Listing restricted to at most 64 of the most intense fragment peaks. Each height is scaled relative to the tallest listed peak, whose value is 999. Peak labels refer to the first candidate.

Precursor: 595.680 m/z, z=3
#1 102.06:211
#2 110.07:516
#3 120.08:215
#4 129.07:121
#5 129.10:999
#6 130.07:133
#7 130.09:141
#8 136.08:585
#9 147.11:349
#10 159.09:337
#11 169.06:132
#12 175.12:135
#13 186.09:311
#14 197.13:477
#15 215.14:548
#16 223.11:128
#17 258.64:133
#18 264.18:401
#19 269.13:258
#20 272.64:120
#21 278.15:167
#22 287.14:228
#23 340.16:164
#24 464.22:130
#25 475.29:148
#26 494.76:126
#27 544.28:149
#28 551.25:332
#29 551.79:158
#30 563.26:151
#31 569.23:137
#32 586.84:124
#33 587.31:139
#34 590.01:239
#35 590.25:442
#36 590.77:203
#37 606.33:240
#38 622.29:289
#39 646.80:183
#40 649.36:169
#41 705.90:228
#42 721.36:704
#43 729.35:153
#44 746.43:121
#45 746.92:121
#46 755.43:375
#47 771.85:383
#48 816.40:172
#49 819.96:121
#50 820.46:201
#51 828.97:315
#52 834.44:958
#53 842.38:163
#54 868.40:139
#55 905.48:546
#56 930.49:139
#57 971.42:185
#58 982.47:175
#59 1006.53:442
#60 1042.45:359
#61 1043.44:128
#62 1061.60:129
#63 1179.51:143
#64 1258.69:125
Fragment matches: 175.12 is y1; 264.18 is y4++; 649.36 is y11++; 705.90 is y12++; 755.43 is y13++; 828.97 is y14++; 1258.69 is b11; 746.43 is y13-H2O++; 746.92 is y13-NH3++; 819.96 is y14-H2O++; 820.46 is y14-NH3++; 590.01 is precursor-NH3+++; 120.08 is F immonium
Top candidate: KFVLGVLRDDDVRPR
Posterior probability: 0.90
Intensity explained: 17% | Cleavages seen: 6 of 14 | Order taken from the database: G5-D11, V12-P14
Apparently also in the isolation window: ANTALDMTNLK (2+, m/z 596.31): 147.11 is y1; 186.09 is b2; 287.14 is b3; 475.29 is y4; 606.33 is y5; 721.36 is y6; 834.44 is y7; 905.48 is y8; 1006.53 is y9

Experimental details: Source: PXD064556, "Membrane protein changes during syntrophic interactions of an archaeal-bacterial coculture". Species listed for the study: Nitratidesulfovibrio vulgaris str. Hildenborough and Methanococcus maripaludis S2. The study examines how membrane proteins change when the methanogenic archaeon Methanococcus maripaludis grows in syntrophic coculture with the bacterium Desulfovibrio vulgaris. Monocultures of each partner and cocultures were grown anaerobically in CCMA medium to stationary phase, in 5 biological replicates each, and analysed by label-free proteomics. Recorded for this sample: material: whole cells; medium: CCMA medium, anaerobic, 37 °C; time: stationary phase. Digest: trypsin. Fragmentation by HCD; spectra measured on Orbitrap Exploris 480.